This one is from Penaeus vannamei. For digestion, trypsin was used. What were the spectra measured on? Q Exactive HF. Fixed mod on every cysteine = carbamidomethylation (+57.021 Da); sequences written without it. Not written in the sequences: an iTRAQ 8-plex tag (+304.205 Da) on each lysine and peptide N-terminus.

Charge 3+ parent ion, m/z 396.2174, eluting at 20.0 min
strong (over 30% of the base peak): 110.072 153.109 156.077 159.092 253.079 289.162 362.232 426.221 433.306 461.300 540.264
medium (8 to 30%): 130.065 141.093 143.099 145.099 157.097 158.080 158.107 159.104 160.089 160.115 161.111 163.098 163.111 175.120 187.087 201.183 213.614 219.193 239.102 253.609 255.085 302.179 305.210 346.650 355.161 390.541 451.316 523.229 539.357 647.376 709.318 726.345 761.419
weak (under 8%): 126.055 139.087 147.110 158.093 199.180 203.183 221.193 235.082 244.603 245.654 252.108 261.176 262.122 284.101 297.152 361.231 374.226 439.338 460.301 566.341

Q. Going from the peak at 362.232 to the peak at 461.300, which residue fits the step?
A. Between the peaks lies a gap of 99.068, matching valine (V), for which the residue mass is 99.068.

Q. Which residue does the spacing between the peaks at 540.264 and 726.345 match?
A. Observed difference: 186.081. Matching residue: tryptophan (W). Residue mass: 186.079.

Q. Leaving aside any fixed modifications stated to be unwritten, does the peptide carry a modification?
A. No modification to report.

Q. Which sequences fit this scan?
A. GVWNHGGR [confident]

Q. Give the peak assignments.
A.
  110.072 imm H
  158.093 y1-NH3
  159.092 imm W
  175.120 y1
  213.614 y4++
  252.108 internal NH
  262.122 y5-NH3++
  289.162 y3
  305.210 cleaved tag
  355.161 y6-NH3++
  362.232 b1
  390.541 precursor-NH3+++
  426.221 y4
  433.306 a2
  461.300 b2
  523.229 y5-NH3
  540.264 y5
  647.376 b3
  709.318 y6-NH3
  726.345 y6
  761.419 b4

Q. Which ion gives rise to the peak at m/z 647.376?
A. At m/z 647.376: b3, corresponding to the first 3 residues (GVW), charge 1+.

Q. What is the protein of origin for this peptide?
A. Zinc finger protein (C7M84_018496, A0A423SHB6), residues 93 to 100.